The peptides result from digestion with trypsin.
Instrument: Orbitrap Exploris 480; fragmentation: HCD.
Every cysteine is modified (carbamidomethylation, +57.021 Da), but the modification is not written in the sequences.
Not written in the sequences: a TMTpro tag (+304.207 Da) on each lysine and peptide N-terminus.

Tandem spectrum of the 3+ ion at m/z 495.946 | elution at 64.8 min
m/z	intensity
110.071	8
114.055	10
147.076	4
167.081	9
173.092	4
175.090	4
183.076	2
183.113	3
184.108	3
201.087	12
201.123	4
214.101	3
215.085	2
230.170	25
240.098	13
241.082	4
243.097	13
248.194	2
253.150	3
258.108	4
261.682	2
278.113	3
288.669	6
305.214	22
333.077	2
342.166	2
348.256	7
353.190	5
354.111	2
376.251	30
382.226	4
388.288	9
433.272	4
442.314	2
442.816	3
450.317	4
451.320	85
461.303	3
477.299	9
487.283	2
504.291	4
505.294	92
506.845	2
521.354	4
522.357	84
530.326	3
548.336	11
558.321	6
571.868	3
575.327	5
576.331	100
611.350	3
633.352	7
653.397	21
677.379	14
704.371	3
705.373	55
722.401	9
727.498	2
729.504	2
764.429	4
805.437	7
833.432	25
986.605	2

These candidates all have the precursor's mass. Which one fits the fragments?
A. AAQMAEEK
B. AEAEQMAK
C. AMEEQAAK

Option B. b and y ions matched: 2 for A, 9 for B and 4 for C.

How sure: 99%
Fragment matches: 173.09 int. EA-CO, 183.08 int. EA-H2O, 201.09 int. EA, 240.10 int. EQ-H2O, 258.11 int. EQ, 261.68 y2^2, 305.21 whole tag, 348.26 a1, 376.25 b1, 451.32 y1, 477.30 a2, 487.28 b2-H2O, 505.29 b2, 522.36 y2, 548.34 a3, 558.32 b3-H2O, 576.33 b3, 653.40 y3, 677.38 a4, 705.37 b4, 764.43 y4-NH3, 805.44 a5, 833.43 b5